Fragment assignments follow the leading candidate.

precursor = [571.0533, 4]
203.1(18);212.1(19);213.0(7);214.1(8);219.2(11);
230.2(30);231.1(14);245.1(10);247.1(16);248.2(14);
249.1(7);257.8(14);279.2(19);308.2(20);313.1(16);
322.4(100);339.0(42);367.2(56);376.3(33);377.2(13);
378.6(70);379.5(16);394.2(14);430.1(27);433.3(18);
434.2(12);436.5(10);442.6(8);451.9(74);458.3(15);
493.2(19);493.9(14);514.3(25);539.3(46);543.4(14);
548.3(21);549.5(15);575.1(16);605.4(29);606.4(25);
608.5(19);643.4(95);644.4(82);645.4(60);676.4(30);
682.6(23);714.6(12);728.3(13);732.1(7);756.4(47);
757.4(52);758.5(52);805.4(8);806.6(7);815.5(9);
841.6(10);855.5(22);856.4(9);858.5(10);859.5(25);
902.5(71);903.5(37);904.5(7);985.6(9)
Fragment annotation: 376.3 is y1; 539.3 is y2; 676.4 is y3; 339.0 is y3^2; 805.4 is y4; 902.5 is y5; 451.9 is y5^2; 367.2 is b1; 514.3 is b2; 257.8 is b2^2; 643.4 is b3; 322.4 is b3^2; 756.4 is b4; 855.5 is b5; 378.6 is y7^3 or b4^2; 856.4 is b5 isotope; 903.5 is y5 isotope
Sequences that fit:
  (+229.16)-HFELVFM(+15.99)VMPEHYK(+229.16) (85%)
  (+229.16)-HFELVFMVM(+15.99)PEHYK(+229.16) (15%)
The peaks do not settle the modification site.
Monoisotopic mass: 2280.1841 Da | Matched intensity: 47% | Residues whose order the peaks leave open: F6-M9

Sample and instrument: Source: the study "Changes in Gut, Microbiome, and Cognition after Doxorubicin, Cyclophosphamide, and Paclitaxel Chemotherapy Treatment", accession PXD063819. Biological source: Mus musculus. Digestion of the proteins employed trypsin. Analysis was carried out on Orbitrap Eclipse. Expect fragment mass errors of up to 0.5 m/z.